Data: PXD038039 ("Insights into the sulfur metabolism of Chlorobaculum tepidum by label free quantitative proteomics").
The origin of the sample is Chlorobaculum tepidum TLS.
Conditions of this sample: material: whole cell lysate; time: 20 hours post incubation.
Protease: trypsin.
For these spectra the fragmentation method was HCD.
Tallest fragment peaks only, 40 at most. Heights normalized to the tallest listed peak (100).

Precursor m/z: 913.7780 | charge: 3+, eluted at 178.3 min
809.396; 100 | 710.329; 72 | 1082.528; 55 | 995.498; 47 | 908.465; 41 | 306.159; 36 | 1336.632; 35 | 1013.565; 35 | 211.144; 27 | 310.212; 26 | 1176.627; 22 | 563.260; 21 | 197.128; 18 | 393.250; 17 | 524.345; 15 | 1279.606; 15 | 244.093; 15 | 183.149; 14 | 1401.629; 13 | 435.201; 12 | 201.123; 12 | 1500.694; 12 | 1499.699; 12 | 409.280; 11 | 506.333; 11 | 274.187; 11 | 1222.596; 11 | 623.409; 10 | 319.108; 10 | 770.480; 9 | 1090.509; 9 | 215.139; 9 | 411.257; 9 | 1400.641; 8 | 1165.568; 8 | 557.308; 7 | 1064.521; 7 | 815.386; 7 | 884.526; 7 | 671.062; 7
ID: VPLVTLFNEYYGGGM(ox)SSVVFQEMR
How sure: 99%
Precursor neutral mass: 2738.312 Da; Order not shown by the fragments: V1-P2, T5-L6, Y11-M15, M23-R24
Peak labels:
ion	m/z
y(2)	306.159
y(3)	435.201
y(4)	563.260
y(5)	710.329
y(6)	809.396
y(7)	908.465
y(8)	995.498
y(9)	1082.528
b(2)	197.128
b(3)	310.212
b(4)	409.280
b(6)	623.409
b(7)	770.480
b(8)	884.526
b(9)	1013.565
b(10)	1176.627
y(9)-H2O	1064.521
y(10)-CH4SO	1165.568
y(12)-CH4SO	1279.606
y(13)-CH4SO	1336.632
y(14)-CH4SO	1499.699
internal PL-CO	183.149
internal VT	201.123
internal PL	211.144
internal TL	215.139
internal NE	244.093
internal GGGM(ox)	319.108
internal PLVT	411.257
internal PLVTL	524.345
y(14)-CH4SO iso1	1500.694